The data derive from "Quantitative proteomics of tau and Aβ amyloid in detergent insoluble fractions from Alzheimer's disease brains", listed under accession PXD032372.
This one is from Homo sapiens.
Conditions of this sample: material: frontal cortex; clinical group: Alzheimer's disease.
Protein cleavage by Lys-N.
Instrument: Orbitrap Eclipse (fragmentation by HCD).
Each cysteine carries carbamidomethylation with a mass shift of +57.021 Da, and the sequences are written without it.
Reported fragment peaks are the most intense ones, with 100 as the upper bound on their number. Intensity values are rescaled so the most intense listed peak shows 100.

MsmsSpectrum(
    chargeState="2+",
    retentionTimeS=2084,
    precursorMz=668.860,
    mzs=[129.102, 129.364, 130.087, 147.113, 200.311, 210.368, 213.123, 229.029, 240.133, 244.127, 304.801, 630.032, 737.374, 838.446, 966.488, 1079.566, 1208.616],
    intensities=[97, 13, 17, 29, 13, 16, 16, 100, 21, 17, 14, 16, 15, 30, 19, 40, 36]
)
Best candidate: KELQTQYDALK
Confidence: 99%
Modifications: none
Intensity explained: 60%
Species: Homo sapiens
Precursor neutral mass: 1335.705 Da
Order taken from the database: Q6-L10
Marked peaks:
147.113 y1
737.374 y6
838.446 y7
966.488 y8
1079.566 y9
1208.616 y10
129.102 y1-H2O
130.087 y1-NH3
240.133 b2-H2O